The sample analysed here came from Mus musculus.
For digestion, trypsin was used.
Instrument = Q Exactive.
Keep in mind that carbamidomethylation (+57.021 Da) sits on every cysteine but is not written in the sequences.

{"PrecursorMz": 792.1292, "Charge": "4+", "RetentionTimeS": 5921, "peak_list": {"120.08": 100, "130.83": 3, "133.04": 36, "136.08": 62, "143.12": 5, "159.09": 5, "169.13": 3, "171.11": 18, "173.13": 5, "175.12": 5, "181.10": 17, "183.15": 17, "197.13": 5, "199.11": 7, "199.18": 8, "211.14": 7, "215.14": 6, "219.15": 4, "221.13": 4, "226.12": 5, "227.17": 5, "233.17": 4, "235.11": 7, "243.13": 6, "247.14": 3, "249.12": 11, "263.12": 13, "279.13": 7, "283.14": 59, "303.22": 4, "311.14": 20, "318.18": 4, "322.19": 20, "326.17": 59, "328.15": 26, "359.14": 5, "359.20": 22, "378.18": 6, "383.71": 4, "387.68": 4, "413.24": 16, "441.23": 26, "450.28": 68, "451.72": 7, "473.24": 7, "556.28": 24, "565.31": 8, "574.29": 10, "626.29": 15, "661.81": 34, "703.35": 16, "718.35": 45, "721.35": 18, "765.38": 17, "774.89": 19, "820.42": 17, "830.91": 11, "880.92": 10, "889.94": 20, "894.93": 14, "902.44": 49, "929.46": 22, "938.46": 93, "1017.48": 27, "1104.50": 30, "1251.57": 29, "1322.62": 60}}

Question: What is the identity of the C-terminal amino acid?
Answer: It is lysine (K).

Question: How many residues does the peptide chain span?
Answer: Residue count: 26.

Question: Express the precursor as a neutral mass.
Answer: 3164.488 Da, calculated as (m/z − 1.00728) × 4.

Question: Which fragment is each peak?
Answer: 120.08 -> immonium F, 133.04 -> immonium C(cam), 136.08 -> immonium Y, 171.11 -> int(PT-28), 181.10 -> int(PT-18), 183.15 -> int(PL-28), 199.11 -> int(PT), 199.18 -> int(II-28), 211.14 -> int(PL), 215.14 -> int(EI-28), 219.15 -> int(FV-28), 221.13 -> int(FT-28), 227.17 -> int(II), 235.11 -> int(FS), 243.13 -> int(EI), 247.14 -> int(FV), 249.12 -> int(FT), 283.14 -> a2, 303.22 -> y2, 311.14 -> b2, 326.17 -> int(PLD), 328.15 -> int(PTE), 359.14 -> int(CPT), 441.23 -> int(PTEI), 450.28 -> y3, 451.72 -> y7^2, 565.31 -> y4, 574.29 -> int(PLDFT), 626.29 -> y10^2, 661.81 -> y11^2, 718.35 -> y12^2, 721.35 -> int(PLDFTF), 765.38 -> y6, 774.89 -> y13^2, 830.91 -> y14-17^2, 880.92 -> y15-18^2, 889.94 -> y15^2, 902.44 -> y7, 929.46 -> y16-18^2, 938.46 -> y16^2, 1017.48 -> y8, 1104.50 -> y9, 1251.57 -> y10, 1322.62 -> y11

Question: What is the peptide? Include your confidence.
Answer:
1. FYPLDFTFVCPTEIIAFSDHAEDFRK: secure, 99%

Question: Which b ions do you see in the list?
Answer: b2.

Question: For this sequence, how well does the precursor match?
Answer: -2.4 ppm, based on a calculated m/z of 792.1311.

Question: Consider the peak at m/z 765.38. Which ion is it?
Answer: What appears at m/z 765.38 is y6, namely the last 6 residues (AEDFRK), charge 1+.